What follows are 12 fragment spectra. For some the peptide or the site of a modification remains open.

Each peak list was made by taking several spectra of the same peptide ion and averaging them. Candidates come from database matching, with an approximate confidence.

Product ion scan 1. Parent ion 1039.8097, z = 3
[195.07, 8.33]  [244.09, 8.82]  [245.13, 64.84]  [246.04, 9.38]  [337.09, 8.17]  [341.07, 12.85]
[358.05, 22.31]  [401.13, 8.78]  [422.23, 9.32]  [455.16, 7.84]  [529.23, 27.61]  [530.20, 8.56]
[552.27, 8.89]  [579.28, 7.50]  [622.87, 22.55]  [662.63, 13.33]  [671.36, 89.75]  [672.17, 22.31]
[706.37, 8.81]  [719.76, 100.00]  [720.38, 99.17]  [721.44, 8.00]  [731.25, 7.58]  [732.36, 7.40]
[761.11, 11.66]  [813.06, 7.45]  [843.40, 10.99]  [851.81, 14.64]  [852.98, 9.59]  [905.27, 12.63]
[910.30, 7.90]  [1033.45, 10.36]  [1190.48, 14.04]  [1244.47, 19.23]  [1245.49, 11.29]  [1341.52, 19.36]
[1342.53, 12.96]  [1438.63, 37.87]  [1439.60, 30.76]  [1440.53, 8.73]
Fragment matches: 401.13 [y3 +PER], 529.23 [y4 +Q], 905.27 [y8], 1033.45 [y10 +GA], 1244.47 [y12 +PN], 622.87 [y12 2+], 1341.52 [y13 +P], 671.36 [y13 2+], 1438.63 [y14 +P], 719.76 [y14 2+], 244.09 [b2 +WG], 358.05 [b3 +N], 455.16 [b4 +P], 552.27 [b5 +P], 761.11 [b15 2+], 341.07 [b3-NH3], 1190.48 [b12-NH3], 530.20 [y4 iso1], 1245.49 [y12 iso1], 1342.53 [y13 iso1], 1439.60 [y14 iso1]
Plausible peptides:
#1 WGNPPPVEN[Deamidated]GSASNLSAPPPNGASSSDQPER (prob. 0.80)
#2 WGNPPPVENGSASN[Deamidated]LSAPPPNGASSSDQPER (prob. 0.05)
The doubt is over which residue is modified.

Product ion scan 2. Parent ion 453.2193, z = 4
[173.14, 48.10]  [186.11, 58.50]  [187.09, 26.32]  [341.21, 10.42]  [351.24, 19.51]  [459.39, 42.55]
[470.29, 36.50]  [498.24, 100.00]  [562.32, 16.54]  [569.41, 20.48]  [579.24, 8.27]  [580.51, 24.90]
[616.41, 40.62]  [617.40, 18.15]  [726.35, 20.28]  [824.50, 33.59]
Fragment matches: 616.41 [y5], 824.50 [y7 +HA], 562.32 [b9 2+], 186.11 [y2-H2O], 498.24 [b4-H2O], 726.35 [b6-H2O], 617.40 [y5 iso1]
Plausible peptides:
#1 W[Oxidation]PSEVELEHAFHQGK (prob. 0.60)

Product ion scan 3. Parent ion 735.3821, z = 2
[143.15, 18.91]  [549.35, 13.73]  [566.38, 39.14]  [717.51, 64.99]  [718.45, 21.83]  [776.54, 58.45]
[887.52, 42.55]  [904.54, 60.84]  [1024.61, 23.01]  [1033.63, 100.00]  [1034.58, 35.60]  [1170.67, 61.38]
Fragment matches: 776.54 [y7], 904.54 [y8 +Q], 1033.63 [y9 +E], 1170.67 [y10 +H], 566.38 [b4], 887.52 [y8-NH3], 549.35 [b4-NH3], 1034.58 [y9 iso1]
Plausible peptides:
#1 WIHEQGVTC[Carbamidomethyl]IVK (prob. 0.90)
Order not fixed by the main ion series: W1-I2, G6-K12

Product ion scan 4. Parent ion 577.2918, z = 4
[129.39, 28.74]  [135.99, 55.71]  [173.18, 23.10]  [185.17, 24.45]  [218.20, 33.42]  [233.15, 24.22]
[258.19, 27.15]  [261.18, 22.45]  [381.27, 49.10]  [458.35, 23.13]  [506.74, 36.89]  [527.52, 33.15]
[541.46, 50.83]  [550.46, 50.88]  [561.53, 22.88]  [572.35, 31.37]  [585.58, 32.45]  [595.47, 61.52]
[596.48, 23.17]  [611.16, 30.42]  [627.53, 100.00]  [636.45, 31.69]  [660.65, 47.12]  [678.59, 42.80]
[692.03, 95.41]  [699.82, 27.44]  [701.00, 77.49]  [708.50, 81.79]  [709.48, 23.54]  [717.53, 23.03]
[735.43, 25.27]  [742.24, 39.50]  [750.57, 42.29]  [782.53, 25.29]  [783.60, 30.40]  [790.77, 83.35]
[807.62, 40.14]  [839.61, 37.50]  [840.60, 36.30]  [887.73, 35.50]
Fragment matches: 218.20 [y2 +AK], 381.27 [y3 +Y], 595.47 [y5 +TI], 708.50 [y6 +L], 807.62 [y7 +V], 572.35 [b4], 735.43 [b5 +Y], 506.74 [b7 2+ +YN], 550.46 [b8 2+ +S], 636.45 [b10 2+ +AT], 701.00 [b11 2+ +E], 750.57 [b12 2+ +V], 596.48 [y5 iso1], 709.48 [y6 iso1]
Plausible peptides:
#1 YRHDYYNSATEVVLTIYAK (prob. 0.99)
Protein match: Protein SGT1 homolog (SGT1, A0A3L6DPG1) | Order not fixed by the main ion series: Y1-D4, Y6-N7, A9-T10, T15-I16, A18-K19

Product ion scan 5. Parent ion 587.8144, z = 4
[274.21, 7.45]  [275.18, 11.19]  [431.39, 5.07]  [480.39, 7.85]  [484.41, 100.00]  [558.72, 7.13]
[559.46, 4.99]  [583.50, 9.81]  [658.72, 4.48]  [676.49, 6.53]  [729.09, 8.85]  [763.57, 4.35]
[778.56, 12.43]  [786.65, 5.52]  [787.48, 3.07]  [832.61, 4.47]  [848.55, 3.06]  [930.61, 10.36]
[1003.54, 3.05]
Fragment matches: 484.41 [y4], 583.50 [y5 +V], 729.09 [y21 3+], 275.18 [b2-NH3]
Plausible peptides:
#1 YQLADAAAHLHSELSASVPLVR (prob. 0.60)

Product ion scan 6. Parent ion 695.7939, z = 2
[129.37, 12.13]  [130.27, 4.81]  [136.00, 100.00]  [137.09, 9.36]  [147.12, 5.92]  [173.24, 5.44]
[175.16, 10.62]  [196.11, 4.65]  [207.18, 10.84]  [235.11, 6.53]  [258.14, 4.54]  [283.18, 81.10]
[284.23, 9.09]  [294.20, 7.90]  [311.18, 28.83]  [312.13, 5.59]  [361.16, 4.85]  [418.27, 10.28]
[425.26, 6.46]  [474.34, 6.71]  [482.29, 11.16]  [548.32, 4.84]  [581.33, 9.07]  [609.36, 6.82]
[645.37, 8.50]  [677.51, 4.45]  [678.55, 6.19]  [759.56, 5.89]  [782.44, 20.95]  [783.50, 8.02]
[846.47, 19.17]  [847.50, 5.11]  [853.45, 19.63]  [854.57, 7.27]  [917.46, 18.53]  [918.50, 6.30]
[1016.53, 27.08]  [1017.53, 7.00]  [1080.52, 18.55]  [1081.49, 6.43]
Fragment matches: 147.12 [y1 +K], 294.20 [y2 +M[Oxidation]], 425.26 [y3 +M], 482.29 [y4 +G], 645.37 [y5 +Y], 846.47 [y7 +SN], 917.46 [y8 +A], 1080.52 [y9 +Y], 311.18 [b2 +YF], 474.34 [b3 +Y], 283.18 [a2], 847.50 [y7 iso1], 918.50 [y8 iso1], 1081.49 [y9 iso1]
Plausible peptides:
#1 YFYASNYGMM[Oxidation]K (prob. 0.85)
#2 YFYASNYGM[Oxidation]MK (prob. 0.15)
The doubt is over which residue is modified.
Order not fixed by the main ion series: Y1-F2, S5-N6

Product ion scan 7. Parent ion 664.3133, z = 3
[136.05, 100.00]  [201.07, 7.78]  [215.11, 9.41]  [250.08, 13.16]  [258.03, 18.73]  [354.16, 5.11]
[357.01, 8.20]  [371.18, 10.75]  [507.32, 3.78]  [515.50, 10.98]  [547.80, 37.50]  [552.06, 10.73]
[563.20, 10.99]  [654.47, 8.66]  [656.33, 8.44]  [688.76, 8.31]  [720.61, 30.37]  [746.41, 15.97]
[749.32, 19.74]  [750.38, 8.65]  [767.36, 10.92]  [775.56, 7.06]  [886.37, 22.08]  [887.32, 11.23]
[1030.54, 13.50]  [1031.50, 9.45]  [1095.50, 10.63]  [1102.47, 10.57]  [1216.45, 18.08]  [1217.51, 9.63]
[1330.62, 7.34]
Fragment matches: 563.20 [y5], 749.32 [y7 +EG], 886.37 [y8 +H], 1102.47 [y10 +TD], 552.06 [y10 2+], 1216.45 [y11 +N], 775.56 [b6], 656.33 [y12-H2O 2+], 720.61 [y13-H2O 2+ or y13-NH3 2+], 136.05 [Imm-Y], 750.38 [y7 iso1], 887.32 [y8 iso1], 1217.51 [y11 iso1]
Plausible peptides:
#1 YIEQQLNTDHEGPFGSR (prob. 0.90)
Order not fixed by the main ion series: Y1-L6, T8-D9, E11-G12, P13-R17

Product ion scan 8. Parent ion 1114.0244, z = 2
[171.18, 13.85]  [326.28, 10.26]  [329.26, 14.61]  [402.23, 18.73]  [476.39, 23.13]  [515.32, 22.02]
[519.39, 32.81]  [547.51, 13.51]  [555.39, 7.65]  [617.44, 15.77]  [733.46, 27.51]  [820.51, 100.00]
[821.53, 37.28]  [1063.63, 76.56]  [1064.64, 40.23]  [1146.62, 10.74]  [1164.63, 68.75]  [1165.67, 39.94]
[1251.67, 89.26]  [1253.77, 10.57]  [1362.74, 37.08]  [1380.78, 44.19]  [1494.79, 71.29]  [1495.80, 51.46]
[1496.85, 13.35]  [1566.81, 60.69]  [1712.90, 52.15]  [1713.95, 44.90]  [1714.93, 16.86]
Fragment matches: 519.39 [y4], 820.51 [y7 +SLT], 1063.63 [y10 +GAD], 1164.63 [y11 +T], 1251.67 [y12 +S], 1494.79 [y14 +DQ], 1712.90 [y16 +FA], 402.23 [b4], 515.32 [b5 +L], 617.44 [y12-H2O 2+], 1362.74 [y13-NH3], 733.46 [b7 or y6], 1146.62 [b11-H2O or y11-H2O], 821.53 [y7 iso1], 1064.64 [y10 iso1], 1165.67 [y11 iso1], 1495.80 [y14 iso1], 1713.95 [y16 iso1]
Plausible peptides:
#1 WASGLFADQSTGADSLTAWSR (prob. 0.90)
Order not fixed by the main ion series: W1-G4, F6-A7, D8-Q9, G12-D14, S15-T17, A18-R21

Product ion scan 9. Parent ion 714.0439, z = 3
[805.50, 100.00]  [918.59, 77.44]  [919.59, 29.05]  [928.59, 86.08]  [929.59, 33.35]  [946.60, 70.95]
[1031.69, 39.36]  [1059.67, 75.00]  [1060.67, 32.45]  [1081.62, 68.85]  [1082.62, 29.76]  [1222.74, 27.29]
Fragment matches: 805.50 [y7], 918.59 [y8 +L], 1081.62 [y9 +Y], 946.60 [b8], 1059.67 [b9 +I], 1222.74 [b10 +Y], 928.59 [b8-H2O], 919.59 [y8 iso1], 929.59 [b8-H2O iso1], 1060.67 [b9 iso1], 1082.62 [y9 iso1]
Plausible peptides:
#1 VRDLLDFSIYLDISDEVK (prob. 0.60)

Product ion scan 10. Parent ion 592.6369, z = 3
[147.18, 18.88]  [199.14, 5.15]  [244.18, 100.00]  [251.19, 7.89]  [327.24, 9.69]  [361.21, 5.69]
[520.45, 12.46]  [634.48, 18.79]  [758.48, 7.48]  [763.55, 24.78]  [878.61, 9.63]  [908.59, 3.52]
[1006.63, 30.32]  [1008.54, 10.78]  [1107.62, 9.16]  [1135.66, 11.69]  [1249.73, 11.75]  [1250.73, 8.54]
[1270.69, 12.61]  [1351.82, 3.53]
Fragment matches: 147.18 [y1 +K], 244.18 [y2 +P], 763.55 [y7], 1006.63 [y9 +EN], 1135.66 [y10 +E], 1249.73 [y11 +N], 1250.73 [y11 iso1]
Plausible peptides:
#1 VYYTNEENGLLHVPK (prob. 0.90)
Order not fixed by the main ion series: V1-T4, E7-N8, G9-V13

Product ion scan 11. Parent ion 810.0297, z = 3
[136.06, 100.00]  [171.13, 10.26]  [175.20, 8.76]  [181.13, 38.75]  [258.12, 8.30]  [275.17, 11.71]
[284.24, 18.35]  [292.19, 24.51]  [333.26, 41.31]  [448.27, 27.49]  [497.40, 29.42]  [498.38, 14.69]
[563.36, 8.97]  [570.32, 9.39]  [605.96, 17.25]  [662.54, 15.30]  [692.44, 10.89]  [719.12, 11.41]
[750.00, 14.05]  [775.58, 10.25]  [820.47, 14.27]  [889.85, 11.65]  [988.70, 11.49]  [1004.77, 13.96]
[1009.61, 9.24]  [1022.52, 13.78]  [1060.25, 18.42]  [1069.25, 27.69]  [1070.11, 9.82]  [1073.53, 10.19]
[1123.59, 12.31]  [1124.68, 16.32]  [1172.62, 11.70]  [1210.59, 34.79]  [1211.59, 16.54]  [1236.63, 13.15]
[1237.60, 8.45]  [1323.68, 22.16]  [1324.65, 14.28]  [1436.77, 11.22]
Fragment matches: 175.20 [y1 +R], 333.26 [y3 +GT], 448.27 [y4 +N[Deamidated]], 563.36 [y5 +D], 692.44 [y6 +E], 820.47 [y7 +K], 1022.52 [y9 +SD], 1123.59 [y10 +T], 1210.59 [y11 +S], 605.96 [y11 2+], 1323.68 [y12 +L], 662.54 [y12 2+], 1436.77 [y13 +L], 719.12 [y13 2+], 775.58 [y14 2+ +L], 889.85 [y16 2+ +ND], 1004.77 [y18 2+ +ND], 1069.25 [y19 2+ +E], 292.19 [b2 +YQ], 258.12 [y2-H2O], 1060.25 [y19-H2O 2+], 275.17 [b2-NH3], 136.06 [Imm-Y], 1211.59 [y11 iso1], 1324.65 [y12 iso1]
Plausible peptides:
#1 YQENDNDLLLSTSDKEDN[Deamidated]GTR (prob. 0.99)
Order not fixed by the main ion series: Y1-Q2, N4-D5, N6-D7, S13-D14, G19-T20

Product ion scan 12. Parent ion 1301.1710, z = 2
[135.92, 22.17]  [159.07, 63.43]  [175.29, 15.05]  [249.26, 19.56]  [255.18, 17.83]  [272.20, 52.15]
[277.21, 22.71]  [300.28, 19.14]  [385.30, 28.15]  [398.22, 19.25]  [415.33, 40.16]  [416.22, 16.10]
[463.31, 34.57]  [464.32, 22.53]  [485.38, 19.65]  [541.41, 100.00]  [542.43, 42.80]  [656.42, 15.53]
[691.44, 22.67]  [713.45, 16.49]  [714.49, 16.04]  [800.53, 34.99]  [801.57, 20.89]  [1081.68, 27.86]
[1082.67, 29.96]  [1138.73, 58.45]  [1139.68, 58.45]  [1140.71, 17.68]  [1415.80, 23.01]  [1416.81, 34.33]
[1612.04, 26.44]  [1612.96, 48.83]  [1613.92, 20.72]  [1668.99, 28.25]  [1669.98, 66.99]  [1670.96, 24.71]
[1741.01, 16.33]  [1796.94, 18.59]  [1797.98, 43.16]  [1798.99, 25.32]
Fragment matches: 175.29 [y1 +R], 272.20 [y2 +P], 385.30 [y3 +L], 541.41 [y5 +GV], 656.42 [y6 +D], 713.45 [y7 +G], 800.53 [y8 +S], 1081.68 [y11 +PAL], 1138.73 [y12 +G], 1416.81 [y14 +N[Deamidated]Y], 1612.96 [y16 +PV], 1669.98 [y17 +G], 1741.01 [y18 +A], 1797.98 [y19 +G], 277.21 [b2 +YI], 463.31 [b3 +W], 691.44 [b5 +ID], 255.18 [y2-NH3], 249.26 [a2], 159.07 [Imm-W], 542.43 [y5 iso1], 801.57 [y8 iso1], 1613.92 [y16 iso1], 1670.96 [y17 iso1], 1798.99 [y19 iso1]
Plausible peptides:
#1 YIWIDLGAGPVN[Deamidated]YGPALSGDGVLPR (prob. 0.99)
Order not fixed by the main ion series: Y1-I2, I4-D5, P10-V11, N12-Y13, P15-L17, G21-V22

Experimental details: The sample comes from Zea mays. Spectra were acquired by HCD fragmentation. MS2 resolution: low (0.5 m/z tolerance).